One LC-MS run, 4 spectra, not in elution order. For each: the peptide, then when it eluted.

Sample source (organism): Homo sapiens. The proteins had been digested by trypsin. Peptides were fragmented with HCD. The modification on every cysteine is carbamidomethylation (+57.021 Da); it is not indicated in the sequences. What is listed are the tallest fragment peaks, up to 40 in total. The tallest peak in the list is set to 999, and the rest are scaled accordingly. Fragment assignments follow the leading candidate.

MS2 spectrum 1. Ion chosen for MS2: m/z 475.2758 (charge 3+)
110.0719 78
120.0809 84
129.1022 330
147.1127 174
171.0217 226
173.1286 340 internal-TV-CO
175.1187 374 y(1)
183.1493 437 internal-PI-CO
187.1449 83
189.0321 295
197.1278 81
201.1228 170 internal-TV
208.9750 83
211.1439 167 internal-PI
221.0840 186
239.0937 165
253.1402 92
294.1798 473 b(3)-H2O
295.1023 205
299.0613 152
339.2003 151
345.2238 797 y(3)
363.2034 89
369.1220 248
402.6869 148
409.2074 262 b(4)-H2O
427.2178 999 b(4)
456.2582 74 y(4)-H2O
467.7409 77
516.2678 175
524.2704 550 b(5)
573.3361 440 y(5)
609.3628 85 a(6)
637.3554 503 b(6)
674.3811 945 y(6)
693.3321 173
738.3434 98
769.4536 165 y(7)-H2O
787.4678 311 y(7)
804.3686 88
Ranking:
  PTLDPIITVEGLR (high, 98%)
tR = 51.1 min

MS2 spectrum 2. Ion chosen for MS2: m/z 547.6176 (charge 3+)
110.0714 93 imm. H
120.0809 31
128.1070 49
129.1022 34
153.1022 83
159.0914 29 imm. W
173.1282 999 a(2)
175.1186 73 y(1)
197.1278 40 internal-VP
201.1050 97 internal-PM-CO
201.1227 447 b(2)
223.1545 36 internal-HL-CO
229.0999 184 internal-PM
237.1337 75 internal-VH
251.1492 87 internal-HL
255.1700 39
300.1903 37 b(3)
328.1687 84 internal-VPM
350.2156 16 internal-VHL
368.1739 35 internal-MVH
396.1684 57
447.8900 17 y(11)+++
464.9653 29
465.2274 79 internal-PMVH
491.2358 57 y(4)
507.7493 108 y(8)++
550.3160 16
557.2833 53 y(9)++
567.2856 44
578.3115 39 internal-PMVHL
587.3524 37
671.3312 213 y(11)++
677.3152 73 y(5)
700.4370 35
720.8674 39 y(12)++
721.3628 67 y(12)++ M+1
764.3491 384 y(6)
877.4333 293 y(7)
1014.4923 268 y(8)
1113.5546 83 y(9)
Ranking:
  SIVPMVHLSWNMAR (high, 99%)
tR = 50.2 min

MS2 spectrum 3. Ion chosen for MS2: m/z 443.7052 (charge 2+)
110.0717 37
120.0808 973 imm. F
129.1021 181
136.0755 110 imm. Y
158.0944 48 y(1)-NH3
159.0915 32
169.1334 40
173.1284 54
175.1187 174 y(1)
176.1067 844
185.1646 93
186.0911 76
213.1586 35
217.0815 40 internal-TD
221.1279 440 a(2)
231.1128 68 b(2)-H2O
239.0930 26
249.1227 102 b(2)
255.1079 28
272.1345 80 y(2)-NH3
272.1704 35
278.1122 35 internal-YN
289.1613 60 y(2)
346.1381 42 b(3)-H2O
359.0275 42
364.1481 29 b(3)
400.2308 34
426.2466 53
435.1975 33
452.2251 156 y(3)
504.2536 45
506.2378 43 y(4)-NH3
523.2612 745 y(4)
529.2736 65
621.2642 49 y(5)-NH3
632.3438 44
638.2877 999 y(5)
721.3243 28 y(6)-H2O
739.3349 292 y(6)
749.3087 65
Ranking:
  FTDAYNR (high, 99%)
tR = 27.1 min

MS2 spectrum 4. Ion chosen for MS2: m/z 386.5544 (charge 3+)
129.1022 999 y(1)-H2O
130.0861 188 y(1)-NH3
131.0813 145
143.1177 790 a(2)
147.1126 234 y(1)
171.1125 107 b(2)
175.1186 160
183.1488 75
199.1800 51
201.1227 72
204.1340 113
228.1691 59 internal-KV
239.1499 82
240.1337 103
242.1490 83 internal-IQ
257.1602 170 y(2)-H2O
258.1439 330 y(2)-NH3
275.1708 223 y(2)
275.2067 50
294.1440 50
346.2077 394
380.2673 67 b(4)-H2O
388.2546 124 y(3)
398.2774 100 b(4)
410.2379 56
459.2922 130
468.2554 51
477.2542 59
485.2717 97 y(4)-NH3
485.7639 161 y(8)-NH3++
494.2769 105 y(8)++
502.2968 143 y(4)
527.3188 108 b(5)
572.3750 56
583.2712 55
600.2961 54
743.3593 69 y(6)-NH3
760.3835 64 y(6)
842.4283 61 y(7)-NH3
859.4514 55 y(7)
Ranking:
  GLKVEENIQK (high, 99%)
tR = 29.6 min